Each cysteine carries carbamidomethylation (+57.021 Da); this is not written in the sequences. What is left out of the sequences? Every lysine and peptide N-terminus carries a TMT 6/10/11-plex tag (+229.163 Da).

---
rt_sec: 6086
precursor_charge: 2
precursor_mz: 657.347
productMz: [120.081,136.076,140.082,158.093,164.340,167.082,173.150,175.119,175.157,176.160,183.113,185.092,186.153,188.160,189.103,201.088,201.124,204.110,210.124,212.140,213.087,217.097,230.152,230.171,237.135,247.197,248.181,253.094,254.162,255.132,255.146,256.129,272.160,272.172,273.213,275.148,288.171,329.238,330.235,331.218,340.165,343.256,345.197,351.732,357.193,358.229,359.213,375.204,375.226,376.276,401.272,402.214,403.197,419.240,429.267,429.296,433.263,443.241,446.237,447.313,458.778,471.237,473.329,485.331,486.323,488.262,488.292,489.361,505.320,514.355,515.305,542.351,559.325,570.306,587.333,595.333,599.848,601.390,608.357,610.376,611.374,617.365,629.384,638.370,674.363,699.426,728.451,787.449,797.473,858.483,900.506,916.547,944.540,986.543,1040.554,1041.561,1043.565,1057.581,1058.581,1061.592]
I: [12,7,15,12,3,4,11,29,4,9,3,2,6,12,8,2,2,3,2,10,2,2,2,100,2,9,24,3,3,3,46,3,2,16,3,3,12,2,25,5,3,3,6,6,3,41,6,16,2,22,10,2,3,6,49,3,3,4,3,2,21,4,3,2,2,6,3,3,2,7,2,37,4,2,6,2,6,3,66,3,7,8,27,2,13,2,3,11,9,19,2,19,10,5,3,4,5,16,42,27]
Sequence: QAISVS[+79.9663]FPR (0.99)
Mods: phosphorylation on S6 | Molecular formula: C53[13C]4H94N14[15N]O18P | Share of listed intensity explained: 56% | Bond coverage: 8 of 8 | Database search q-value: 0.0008 | From protein: Proton-associated sugar transporter A (Slc45a1, Q8BIV7) | Precursor neutral mass: 1312.679 Da
Explained peaks: {"y(1)": 175.119, "y(2)": 272.172, "y(3)": 419.240, "b(1)": 358.229, "b(2)": 429.267, "b(3)": 542.351, "b(4)": 629.384, "b(5)": 728.451, "y(1)-NH3": 158.093, "y(2)-H2O": 254.162, "y(2)-NH3": 255.146, "y(3)-NH3": 402.214, "y(4)-H3PO4": 488.262, "y(5)-H3PO4": 587.333, "y(6)-H3PO4": 674.363, "y(7)-H3PO4": 787.449, "y(8)-H3PO4": 858.483, "b(4)-H2O": 611.374, "b(6)-H3PO4": 797.473, "b(7)-H3PO4": 944.540, "a(1)": 330.235, "a(2)": 401.272, "a(3)": 514.355, "a(4)": 601.390, "p-H3PO4(2+)": 608.357, "int IS-H2O": 183.113, "int IS": 201.124, "int AIS": 272.160, "Imm-F": 120.081, "intact tag": 230.171}

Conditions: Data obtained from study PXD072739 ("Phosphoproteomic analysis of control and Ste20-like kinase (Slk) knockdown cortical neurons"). Species: Mus musculus. Sample details: material: cultured cortical neurons; time: 14-15 days in vitro; medium: Basal Medium Eagle with B-27, FBS, glucose, L-glutamine; extract: phosphopeptide enrichment; mixed conditions: control vector (channels 126-128C) and Slk knockdown shRNA (channels 129N-131). The proteins had been digested by trypsin. Instrument: Q Exactive; fragmentation: HCD.